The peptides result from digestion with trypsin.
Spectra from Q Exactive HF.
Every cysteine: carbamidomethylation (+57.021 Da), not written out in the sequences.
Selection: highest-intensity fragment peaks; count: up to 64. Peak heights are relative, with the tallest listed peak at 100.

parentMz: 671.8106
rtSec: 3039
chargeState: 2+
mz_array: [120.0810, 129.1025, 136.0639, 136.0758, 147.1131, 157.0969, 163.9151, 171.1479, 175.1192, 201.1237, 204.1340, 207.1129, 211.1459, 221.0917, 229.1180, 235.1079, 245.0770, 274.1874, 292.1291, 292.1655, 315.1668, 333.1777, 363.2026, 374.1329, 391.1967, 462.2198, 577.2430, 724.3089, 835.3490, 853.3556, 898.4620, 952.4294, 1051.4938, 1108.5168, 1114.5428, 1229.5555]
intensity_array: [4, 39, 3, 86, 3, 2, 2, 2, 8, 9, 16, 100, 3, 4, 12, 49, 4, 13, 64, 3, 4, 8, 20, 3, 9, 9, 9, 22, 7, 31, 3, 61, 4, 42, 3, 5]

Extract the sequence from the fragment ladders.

The 2+ precursor ion, m/z 671.8106, has neutral mass 1341.607 Da.

In the y series, reading runs from the C-terminus and begins at water plus a proton (19.018):
y1 147.1131: +128.0953 = K
y2 204.1340: +57.0209 = G
y3 333.1777: +129.0437 = E
y4 462.2198: +129.0421 = E
y5 577.2430: +115.0232 = D
y6 724.3089: +147.0659 = F
y7 853.3556: +129.0467 = E
y8 952.4294: +99.0738 = V
y9 1051.4938: +99.0644 = V
y10 1108.5168: +57.0230 = G
From the last y ion to the intact peptide (MH+): 234.10 = a gap that could be A + Y, or F + S, or H + P

In the b series, reading runs from the N-terminus and begins at a proton (1.007):
b2 235.1079: +234.1006 = a gap that could be A + Y, or F + S, or H + P
b3 292.1291: +57.0212 = G
b4 391.1967: +99.0676 = V

These steps get as far as [234.1006]GVVEFDEEGK, leaving the gaps open.

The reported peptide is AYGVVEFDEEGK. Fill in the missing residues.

234.1006 = AY (calculated 234.100)
Calculated mass 1341.609 Da; observed 1341.607 Da.

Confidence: confident, 99%
Assigned peaks: 120.0810 = imm F | 129.1025 = y1-H2O | 136.0758 = imm Y | 147.1131 = y1 | 157.0969 = internal-GV | 201.1237 = internal-VE-CO | 204.1340 = y2 | 207.1129 = a2 | 221.0917 = internal-YG | 229.1180 = internal-VE | 235.1079 = b2 | 245.0770 = internal-DE | 292.1291 = b3 | 315.1668 = y3-H2O | 333.1777 = y3 | 363.2026 = a4 | 391.1967 = b4 | 462.2198 = y4 | 577.2430 = y5 | 724.3089 = y6 | 835.3490 = y7-H2O | 853.3556 = y7 | 952.4294 = y8 | 1051.4938 = y9 | 1108.5168 = y10